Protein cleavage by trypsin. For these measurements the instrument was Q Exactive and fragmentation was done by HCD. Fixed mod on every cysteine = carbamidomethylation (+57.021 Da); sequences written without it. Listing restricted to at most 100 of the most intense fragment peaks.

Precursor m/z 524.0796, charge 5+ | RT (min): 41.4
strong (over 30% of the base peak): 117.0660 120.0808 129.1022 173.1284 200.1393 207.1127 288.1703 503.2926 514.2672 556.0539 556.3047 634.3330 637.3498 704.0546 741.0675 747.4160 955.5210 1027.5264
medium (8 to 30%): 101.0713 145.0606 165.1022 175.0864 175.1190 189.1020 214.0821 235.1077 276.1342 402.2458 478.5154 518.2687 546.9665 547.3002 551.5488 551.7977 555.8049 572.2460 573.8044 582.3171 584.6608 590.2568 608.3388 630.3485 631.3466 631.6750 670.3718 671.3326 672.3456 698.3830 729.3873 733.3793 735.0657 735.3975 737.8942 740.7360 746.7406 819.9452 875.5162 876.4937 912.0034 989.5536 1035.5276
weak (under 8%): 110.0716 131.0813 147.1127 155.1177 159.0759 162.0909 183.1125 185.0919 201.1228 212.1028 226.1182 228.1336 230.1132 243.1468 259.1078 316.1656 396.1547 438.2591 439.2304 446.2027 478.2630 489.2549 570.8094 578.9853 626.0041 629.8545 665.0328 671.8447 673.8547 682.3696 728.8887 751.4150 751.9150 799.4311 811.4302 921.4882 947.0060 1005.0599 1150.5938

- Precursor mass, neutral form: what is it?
  It comes to 2615.362 Da, via (m/z − 1.00728) × 5.

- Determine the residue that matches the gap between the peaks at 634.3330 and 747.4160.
  Gap of 113.0830 observed, consistent with residue mass 113.0841 for leucine or isoleucine (L/I).

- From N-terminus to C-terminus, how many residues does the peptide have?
  23 residues in total.

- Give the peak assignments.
  634.3330 is y5, 637.3498 is y16+++, 207.1127 is int SF-CO, 747.4160 is y6, 120.0808 is immonium F, 200.1393 is int NL-CO, 503.2926 is y4, 173.1284 is int TV-CO, 955.5210 is y16++, 117.0660 is a2, 704.0546 is y18+++, 145.0606 is b2, 819.9452 is y13++, 670.3718 is y17+++, 547.3002 is y13+++ 13C, 584.6608 is y14+++, 608.3388 is y15+++, 101.0713 is immonium Q, 875.5162 is y7, 214.0821 is b3-H2O, 546.9665 is y13+++, 276.1342 is int FQ, 989.5536 is y8, 876.4937 is y14++, 235.1077 is int SF, 175.1190 is y1, 590.2568 is b6-H2O, 746.7406 is y19+++, 402.2458 is y3, 912.0034 is y15++, 201.1228 is int TV, 438.2591 is y7++, 751.9150 is y12++ 13C, 1005.0599 is y17++, 751.4150 is y12++, 110.0716 is immonium H, 131.0813 is int SA-CO, 228.1336 is int NL, 947.0060 is y16-NH3++, 159.0759 is int SA, 183.1125 is int TV-H2O, 212.1028 is int QT-H2O, 811.4302 is y13-NH3++, 230.1132 is int QT, 243.1468 is y4-H2O++

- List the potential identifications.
  GSSFQTVSALHRENLNKLMTNLR (prob. 99%)

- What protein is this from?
  Myosin-6 (MYH6, P13533), residues 643 to 665 (other genes whose proteins hold it: 1).

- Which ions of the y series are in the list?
  y1, y3, y4, y5, y6, y7, y8, y12, y13, y14, y15, y16, y17, y18 and y19.

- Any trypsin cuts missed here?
  2, C-terminal to R12 and K17.

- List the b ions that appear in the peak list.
  b2.